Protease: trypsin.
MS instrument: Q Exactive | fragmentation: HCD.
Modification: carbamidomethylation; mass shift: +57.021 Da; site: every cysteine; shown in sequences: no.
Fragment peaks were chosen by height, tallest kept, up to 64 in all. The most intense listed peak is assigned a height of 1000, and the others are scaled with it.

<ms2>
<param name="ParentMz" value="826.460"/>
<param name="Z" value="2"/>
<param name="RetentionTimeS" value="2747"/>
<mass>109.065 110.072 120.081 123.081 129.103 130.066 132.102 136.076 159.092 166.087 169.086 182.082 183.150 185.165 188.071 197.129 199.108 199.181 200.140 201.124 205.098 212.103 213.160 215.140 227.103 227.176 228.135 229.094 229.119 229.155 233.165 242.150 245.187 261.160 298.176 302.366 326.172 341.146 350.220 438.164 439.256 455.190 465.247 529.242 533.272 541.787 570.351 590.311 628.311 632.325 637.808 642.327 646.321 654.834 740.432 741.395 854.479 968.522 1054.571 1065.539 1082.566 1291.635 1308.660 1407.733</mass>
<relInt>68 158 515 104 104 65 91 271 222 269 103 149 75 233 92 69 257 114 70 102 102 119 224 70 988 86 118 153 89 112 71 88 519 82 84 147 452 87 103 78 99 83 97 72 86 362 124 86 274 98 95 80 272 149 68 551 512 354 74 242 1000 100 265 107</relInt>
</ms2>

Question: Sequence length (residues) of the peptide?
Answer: Length: 14 residues.

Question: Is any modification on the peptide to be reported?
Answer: None to report.

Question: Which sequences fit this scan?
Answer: VIHDYLINNPEVLL (secure)

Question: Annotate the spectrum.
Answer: {"Imm-H": 110.07, "y1+": 132.10, "Imm-Y": 136.08, "a2+": 185.17, "internal-PE-CO": 199.11, "internal-IN-CO": 200.14, "internal-EV-CO": 201.12, "internal-NP": 212.10, "b2+": 213.16, "internal-PE": 227.10, "y2-H2O+": 227.18, "internal-IN": 228.14, "internal-NN": 229.09, "internal-EV": 229.12, "y2+": 245.19, "internal-PEV": 326.17, "internal-NPE": 341.15, "b3+": 350.22, "internal-PEVL": 439.26, "internal-NNPE": 455.19, "b4+": 465.25, "internal-IHDY": 529.24, "b9-NH3++": 533.27, "b9++": 541.79, "y5+": 570.35, "b10++": 590.31, "b5+": 628.31, "b11-NH3++": 646.32, "b11++": 654.83, "b6+": 741.40, "b7+": 854.48, "b8+": 968.52, "a9+": 1054.57, "b9-NH3+": 1065.54, "b9+": 1082.57, "b11-NH3+": 1291.64, "b11+": 1308.66, "b12+": 1407.73}

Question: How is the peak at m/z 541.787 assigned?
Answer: The ion at m/z 541.787 is b9++, corresponding to the first 9 residues (VIHDYLINN), charge 2+.